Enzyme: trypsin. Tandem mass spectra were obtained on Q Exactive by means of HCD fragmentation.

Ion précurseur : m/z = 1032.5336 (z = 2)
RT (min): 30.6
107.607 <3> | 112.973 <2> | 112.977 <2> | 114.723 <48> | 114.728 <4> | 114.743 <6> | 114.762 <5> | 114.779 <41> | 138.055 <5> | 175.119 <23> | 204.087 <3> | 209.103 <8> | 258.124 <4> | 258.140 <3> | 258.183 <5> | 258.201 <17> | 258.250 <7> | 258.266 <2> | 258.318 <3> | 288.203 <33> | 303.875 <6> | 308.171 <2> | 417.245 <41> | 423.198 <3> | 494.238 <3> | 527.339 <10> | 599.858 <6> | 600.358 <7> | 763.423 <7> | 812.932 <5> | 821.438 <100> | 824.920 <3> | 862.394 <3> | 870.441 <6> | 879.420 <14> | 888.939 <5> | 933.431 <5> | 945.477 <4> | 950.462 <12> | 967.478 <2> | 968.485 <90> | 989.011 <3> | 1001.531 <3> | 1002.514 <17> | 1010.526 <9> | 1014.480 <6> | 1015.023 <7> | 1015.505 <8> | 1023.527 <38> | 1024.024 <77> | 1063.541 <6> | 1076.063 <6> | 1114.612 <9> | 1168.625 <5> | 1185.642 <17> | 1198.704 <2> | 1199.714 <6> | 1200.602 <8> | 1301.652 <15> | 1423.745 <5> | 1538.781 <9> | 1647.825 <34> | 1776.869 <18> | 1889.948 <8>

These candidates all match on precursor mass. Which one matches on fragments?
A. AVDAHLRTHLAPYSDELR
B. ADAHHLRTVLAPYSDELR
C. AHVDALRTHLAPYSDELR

Answer: C
Matching b and y ions: 18 for A, 14 for B and 22 for C.

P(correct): 99%
Fragment assignments: 821.438 is y14(2+), 1024.024 is prec-NH3(2+), 417.245 is y3, 1023.527 is prec-H2O(2+), 1647.825 is b15, 288.203 is y2, 175.119 is y1, 1776.869 is b16, 1185.642 is b11, 1301.652 is y11, 879.420 is y7, 950.462 is y8, 1114.612 is b10, 1889.948 is b17, 209.103 is b2, 1200.602 is y10, 763.423 is b7, 870.441 is y15-NH3(2+), 1063.541 is y9, 888.939 is b16(2+), 812.932 is y14-NH3(2+), 1168.625 is b11-NH3, 933.431 is y8-NH3, 945.477 is b17(2+), 1001.531 is b9, 494.238 is b5, 423.198 is b4, 862.394 is y7-NH3, 308.171 is b3